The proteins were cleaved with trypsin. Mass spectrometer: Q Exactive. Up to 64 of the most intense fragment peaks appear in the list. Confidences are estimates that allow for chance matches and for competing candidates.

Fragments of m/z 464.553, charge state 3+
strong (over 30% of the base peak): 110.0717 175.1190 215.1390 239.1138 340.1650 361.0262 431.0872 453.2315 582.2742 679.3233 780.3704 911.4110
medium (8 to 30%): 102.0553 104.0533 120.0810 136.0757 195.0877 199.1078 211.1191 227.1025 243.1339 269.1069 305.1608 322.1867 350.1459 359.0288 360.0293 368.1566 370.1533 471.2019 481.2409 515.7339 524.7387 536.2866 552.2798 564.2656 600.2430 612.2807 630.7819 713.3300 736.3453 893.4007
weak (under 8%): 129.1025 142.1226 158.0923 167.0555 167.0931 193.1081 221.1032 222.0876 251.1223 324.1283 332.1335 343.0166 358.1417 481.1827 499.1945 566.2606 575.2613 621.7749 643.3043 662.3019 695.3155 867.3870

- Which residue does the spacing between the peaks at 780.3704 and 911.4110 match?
  The gap is 131.0406, which matches methionine (M), residue mass 131.0405.

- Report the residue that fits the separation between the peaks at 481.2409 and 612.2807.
  Measured gap 131.0398 versus residue mass 131.0405: a match to methionine (M).

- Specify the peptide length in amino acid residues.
  It has 11 residues.

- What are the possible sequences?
  - LETHMTPEMFR	high

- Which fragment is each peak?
  175.1190 (y1+ +R) | 322.1867 (y2+ +F) | 453.2315 (y3+ +M) | 582.2742 (y4+ +E) | 679.3233 (y5+ +P) | 340.1650 (y5++) | 780.3704 (y6+ +T) | 911.4110 (y7+ +M) | 524.7387 (y8++ +H) | 575.2613 (y9++ +T) | 243.1339 (b2+ +LE) | 481.2409 (b4+ +TH) | 612.2807 (b5+ +M) | 713.3300 (b6+ +T) | 158.0923 (y1-NH3+) | 305.1608 (y2-NH3+) | 564.2656 (y4-H2O+) | 662.3019 (y5-NH3+) | 893.4007 (y7-H2O+) | 515.7339 (y8-H2O++) | 566.2606 (y9-H2O++) | 630.7819 (y10-H2O++) | 695.3155 (b6-H2O+) | 215.1390 (a2+) | 199.1078 (internal TP) | 211.1191 (internal TH-CO) | 221.1032 (internal TH-H2O) | 227.1025 (internal PE) | 239.1138 (internal TH) | 269.1069 (internal HM) | 350.1459 (internal ETH-H2O) | 358.1417 (internal PEM) | 368.1566 (internal ETH) | 370.1533 (internal THM) | 471.2019 (internal THMT) | 499.1945 (internal ETHM) | 102.0553 (imm E) | 104.0533 (imm M) | 110.0717 (imm H) | 120.0810 (imm F)

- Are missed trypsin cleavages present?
  Zero missed sites.

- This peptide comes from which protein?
  ATP-dependent RNA helicase A (DHX9, Q08211), residues 785 to 795.

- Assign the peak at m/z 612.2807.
  It is b5+ at m/z 612.2807: the first 5 residues (LETHM), charge 1+.